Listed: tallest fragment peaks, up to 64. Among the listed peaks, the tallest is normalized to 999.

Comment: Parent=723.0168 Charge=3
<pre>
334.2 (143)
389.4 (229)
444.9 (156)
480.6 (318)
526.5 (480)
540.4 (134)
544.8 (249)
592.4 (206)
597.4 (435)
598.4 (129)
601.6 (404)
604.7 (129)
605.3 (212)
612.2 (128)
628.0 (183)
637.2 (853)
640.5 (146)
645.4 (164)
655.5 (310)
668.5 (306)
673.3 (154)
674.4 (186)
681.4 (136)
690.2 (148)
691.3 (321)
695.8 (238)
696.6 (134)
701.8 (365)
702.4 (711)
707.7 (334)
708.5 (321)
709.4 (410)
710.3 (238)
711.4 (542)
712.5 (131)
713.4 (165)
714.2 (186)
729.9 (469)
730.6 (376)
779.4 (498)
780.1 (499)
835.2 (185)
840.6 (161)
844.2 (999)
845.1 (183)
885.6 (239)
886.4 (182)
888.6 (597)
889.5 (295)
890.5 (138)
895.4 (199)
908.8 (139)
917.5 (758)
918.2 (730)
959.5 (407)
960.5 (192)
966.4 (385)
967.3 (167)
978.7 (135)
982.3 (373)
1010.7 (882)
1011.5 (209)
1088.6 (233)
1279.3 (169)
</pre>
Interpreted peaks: y3 +TLR at 389.4 | y4 +H at 526.5 | y5 +A at 597.4 | y6 +A at 668.5 | y8 +YG at 888.6 | y8^2 at 444.9 | y9 +A at 959.5 | y9^2 at 480.6 | y10 +E at 1088.6 | y10^2 at 544.8 | y11^2 +L at 601.6 | y12^2 +A at 637.2 | y13^2 +W at 729.9 | y14^2 +V at 779.4 | y15^2 +E at 844.2 | y16^2 +M(+15.99) at 917.5 | y16^3 at 612.2 | y17^2 +E at 982.3 | y18^2 +G at 1010.7 | y18^3 at 674.4 | b3 +FGE at 334.2 | b6 +M(+15.99)EV at 709.4 | b7 +W at 895.4 | b8 +A at 966.4 | b9^2 +L at 540.4 | b11^2 +EA at 640.5 | y15-H2O^2 at 835.2 | b6-H2O at 691.3 | y11-H2O^2 or b5-H2O at 592.4 | y5 M+1 at 598.4 | b6 M+1 at 710.3 | y8 M+1 at 889.5 | y9 M+1 at 960.5 | b8 M+1 at 967.3
Putative IDs:
1. FGEM(+15.99)EVWALEAYGAAHTLR | 99%
Modified residues: oxidation on M4; Precursor error: +3.8 ppm; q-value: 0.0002; Precursor neutral mass: 2166.029 Da

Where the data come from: The proteins underwent trypsin digestion. Fragments were measured at unit resolution, so match them within 0.5 m/z.